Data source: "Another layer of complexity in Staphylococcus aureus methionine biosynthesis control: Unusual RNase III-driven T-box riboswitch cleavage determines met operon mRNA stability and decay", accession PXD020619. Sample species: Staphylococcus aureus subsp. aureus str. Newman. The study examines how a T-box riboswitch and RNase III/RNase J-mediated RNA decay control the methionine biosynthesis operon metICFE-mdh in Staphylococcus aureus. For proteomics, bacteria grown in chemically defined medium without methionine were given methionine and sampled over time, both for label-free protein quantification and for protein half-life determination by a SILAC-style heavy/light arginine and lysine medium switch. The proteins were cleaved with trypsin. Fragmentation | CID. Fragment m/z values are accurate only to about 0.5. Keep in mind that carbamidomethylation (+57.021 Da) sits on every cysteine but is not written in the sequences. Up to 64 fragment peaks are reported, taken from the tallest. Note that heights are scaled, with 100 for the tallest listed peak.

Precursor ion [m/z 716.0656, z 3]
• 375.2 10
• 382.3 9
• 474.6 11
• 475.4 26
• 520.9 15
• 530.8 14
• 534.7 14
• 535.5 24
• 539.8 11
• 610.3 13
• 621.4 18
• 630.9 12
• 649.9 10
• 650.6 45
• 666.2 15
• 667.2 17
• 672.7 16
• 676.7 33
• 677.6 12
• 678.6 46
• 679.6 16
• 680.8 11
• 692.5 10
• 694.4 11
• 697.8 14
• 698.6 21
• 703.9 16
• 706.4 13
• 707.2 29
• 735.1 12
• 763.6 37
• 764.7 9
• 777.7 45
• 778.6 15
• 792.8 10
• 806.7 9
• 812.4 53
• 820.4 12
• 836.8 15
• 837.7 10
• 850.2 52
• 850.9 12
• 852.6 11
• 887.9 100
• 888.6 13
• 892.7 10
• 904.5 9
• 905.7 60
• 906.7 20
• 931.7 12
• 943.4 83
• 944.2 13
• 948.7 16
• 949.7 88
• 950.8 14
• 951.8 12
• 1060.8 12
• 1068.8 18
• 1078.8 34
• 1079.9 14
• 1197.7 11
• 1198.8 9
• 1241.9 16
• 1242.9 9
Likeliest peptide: IIR(+10.01)DGIVQYEGELDTLK(+8.01)R(+10.01)
Confidence: high
Chemical formula: C75[13C]18H156N16[15N]10O30; Theoretical neutral mass: 2145.1788 Da; Bonds covered: 10 of 17; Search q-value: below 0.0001; Residues the ladder does not order: I1-D4, G5-I6, T15-R18
Identified fragments: y8 = 949.7, b8 = 905.7, b6 = 678.6, y5 = 650.6, b7 = 777.7, y6 = 763.6, y9 = 1078.8, y8^2 = 475.4, y4 = 535.5, b8 isotope = 906.7, y10^2 = 621.4, b9 = 1068.8, y10 = 1241.9, b6 isotope = 679.6, b7 isotope = 778.6, y9 isotope = 1079.9, y8 isotope = 950.8, y14^2 = 820.4, y12^2 = 735.1, y8-H2O = 931.7, b10 = 1197.7, y7 = 892.7, b12^2 = 692.5, b14^2 = 806.7, b10 isotope = 1198.8, y6 isotope = 764.7, y10 isotope = 1242.9